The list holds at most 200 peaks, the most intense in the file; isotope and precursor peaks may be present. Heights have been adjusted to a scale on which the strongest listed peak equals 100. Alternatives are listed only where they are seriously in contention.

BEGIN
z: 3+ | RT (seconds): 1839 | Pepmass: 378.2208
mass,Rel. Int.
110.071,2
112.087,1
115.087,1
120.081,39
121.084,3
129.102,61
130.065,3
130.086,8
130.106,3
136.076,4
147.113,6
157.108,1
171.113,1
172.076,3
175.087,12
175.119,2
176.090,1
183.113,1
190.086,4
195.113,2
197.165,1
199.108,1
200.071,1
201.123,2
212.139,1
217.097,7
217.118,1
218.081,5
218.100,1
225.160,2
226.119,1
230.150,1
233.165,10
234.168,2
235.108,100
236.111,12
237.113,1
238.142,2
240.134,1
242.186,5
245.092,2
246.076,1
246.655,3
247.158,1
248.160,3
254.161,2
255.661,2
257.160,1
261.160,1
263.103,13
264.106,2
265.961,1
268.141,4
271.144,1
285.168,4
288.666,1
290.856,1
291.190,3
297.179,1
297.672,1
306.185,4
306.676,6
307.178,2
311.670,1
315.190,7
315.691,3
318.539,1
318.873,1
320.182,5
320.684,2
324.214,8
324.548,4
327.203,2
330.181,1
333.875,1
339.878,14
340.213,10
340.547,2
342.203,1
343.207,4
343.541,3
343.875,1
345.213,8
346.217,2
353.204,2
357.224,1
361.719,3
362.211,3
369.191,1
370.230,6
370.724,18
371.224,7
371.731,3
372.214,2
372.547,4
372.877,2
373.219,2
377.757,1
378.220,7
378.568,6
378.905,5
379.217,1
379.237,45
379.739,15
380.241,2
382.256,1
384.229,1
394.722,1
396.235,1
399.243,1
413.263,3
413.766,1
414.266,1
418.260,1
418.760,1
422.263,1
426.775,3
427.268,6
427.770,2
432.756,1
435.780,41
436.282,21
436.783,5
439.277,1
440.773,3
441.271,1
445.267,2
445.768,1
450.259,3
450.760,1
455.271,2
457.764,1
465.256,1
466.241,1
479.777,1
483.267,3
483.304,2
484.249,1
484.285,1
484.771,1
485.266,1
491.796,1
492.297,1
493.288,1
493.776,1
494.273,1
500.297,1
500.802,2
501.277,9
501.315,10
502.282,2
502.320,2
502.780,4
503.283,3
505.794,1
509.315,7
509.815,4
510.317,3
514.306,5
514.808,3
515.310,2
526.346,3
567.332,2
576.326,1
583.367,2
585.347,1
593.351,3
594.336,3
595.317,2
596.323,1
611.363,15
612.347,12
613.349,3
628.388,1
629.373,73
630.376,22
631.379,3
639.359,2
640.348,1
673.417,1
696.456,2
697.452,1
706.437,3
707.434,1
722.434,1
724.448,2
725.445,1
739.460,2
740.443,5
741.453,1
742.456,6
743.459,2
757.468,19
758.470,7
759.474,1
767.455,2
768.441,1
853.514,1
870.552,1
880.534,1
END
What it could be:
#1 DFLKQRPTK	very strong
Molecular formula: C51H85N15O14
Calculated mass: 1131.6400 Da
Precursor error: +0.5 ppm
Intensity explained: 68%
From protein: 2'-5'-oligoadenylate synthase 1 (OAS1, P00973)
Protein positions: 196-204
Precursor neutral mass: 1131.641 Da
Residues whose order the peaks leave open: none
Labelled peaks:
112.087: imm(R-NH3)
120.081: imm(F)
121.084: imm(F) iso1
129.102: y1-H2O
130.086: y1-NH3
130.106: y1-H2O iso1
147.113: y1
171.113: PT-CO internal
199.108: PT internal
230.150: y2-H2O
233.165: FL-CO internal
234.168: FL-CO internal iso1
235.108: a2
236.111: a2 iso1
237.113: a2 iso2
242.186: LK internal
245.092: b2-H2O
248.160: y2
254.161: RP internal
257.160: KQ internal
261.160: FL internal
263.103: b2
264.106: b2 iso1
285.168: QR internal
290.856: y7+++
306.185: y5-H2O++
306.676: y5-NH3++
307.178: y5-NH3++ iso1
315.190: y5++
315.691: y5++ iso1
327.203: y3-H2O
339.878: y8+++
340.213: y8+++ iso1
340.547: y8+++ iso2
345.213: y3
346.217: y3 iso1
370.230: y6-H2O++
370.724: y6-NH3++
371.224: y6-NH3++ iso1
372.214: prec-H2O+++
372.547: prec-NH3+++
378.220: prec+++
394.722: b6++
413.263: KQR internal
414.266: KQR internal iso1
426.775: y7-H2O++
427.268: y7-NH3++
427.770: y7-NH3++ iso1
435.780: y7++
436.282: y7++ iso1
436.783: y7++ iso2
483.267: QRPT internal
483.304: y4-H2O
484.285: y4-NH3
484.771: b8-H2O++
485.266: b8-NH3++
493.776: b8++
494.273: b8++ iso1
500.802: y8-NH3++
501.315: y4
502.320: y4 iso1
509.315: y8++
509.815: y8++ iso1
510.317: KQRP internal
526.346: LKQR internal
611.363: y5-H2O
612.347: y5-NH3
613.349: y5-NH3 iso1
629.373: y5
630.376: y5 iso1
631.379: y5 iso2
739.460: y6-H2O
740.443: y6-NH3
741.453: y6-NH3 iso1
757.468: y6
758.470: y6 iso1
759.474: y6 iso2
870.552: y7

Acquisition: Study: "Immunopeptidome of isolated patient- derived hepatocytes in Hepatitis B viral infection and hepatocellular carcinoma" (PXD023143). The sample analysed here came from Homo sapiens. Was there a digestion step? No, the peptides were measured without protease treatment. Fragmentation was carried out by HCD, with Orbitrap Fusion Lumos as the instrument.